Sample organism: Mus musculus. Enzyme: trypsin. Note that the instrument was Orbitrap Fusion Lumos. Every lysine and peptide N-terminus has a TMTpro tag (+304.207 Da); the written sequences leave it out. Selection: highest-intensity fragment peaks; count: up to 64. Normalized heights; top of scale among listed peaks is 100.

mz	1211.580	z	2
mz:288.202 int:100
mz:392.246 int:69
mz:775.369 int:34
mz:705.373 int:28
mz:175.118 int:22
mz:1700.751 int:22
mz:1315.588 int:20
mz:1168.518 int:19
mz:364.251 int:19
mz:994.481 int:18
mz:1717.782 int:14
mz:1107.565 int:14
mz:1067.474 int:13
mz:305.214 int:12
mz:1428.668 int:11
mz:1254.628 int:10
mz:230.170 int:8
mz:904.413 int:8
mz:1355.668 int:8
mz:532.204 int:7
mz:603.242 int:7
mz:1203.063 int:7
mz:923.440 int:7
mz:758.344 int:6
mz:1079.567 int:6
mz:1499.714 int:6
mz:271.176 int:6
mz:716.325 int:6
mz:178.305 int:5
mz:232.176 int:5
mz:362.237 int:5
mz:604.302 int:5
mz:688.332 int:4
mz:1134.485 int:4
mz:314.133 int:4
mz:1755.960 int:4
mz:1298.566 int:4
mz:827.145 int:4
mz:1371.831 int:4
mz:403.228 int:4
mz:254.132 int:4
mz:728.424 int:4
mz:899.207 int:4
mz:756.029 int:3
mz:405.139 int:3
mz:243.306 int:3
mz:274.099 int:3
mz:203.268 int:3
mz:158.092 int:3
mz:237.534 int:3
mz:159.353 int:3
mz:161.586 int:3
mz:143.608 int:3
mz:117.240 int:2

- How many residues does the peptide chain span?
  Residue count: 18.

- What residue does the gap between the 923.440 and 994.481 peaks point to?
  The gap is 71.041, which matches alanine (A), residue mass 71.037.

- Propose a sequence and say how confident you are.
  1. SPTDW(+31.99)ALFTYEGNSNDIR 90%

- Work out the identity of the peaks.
  y2	288.202
b1	392.246
y7	775.369
b4	705.373
y1	175.118
y14-NH3	1700.751
y11	1315.588
y10	1168.518
a1	364.251
b6	994.481
y14	1717.782
b7	1107.565
y9	1067.474
whole tag	305.214
y12	1428.668
b8	1254.628
y8	904.413
b9	1355.668
internal-PTDW(+31.99)	532.204
internal-PTDW(+31.99)A	603.242
precursor-NH3^2+	1203.063
b5	923.440
y7-NH3	758.344
a7	1079.567
y13	1499.714
y2-NH3	271.176
internal-PTDW(+31.99)AL	716.325
y5	604.302
internal-PTD	314.133
y11-NH3	1298.566
y3	403.228
internal-DW(+31.99)A	405.139
y1-NH3	158.092

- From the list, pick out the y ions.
  y1, y2, y3, y5, y7, y8, y9, y10, y11, y12, y13 and y14.

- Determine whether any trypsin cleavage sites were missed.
  It has none.

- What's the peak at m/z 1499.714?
  The m/z 1499.714 peak is y13, meaning the last 13 residues (ALFTYEGNSNDIR), charge 1+.

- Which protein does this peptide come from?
  Drebrin-like protein (Dbnl, Q62418), residues 24 to 41.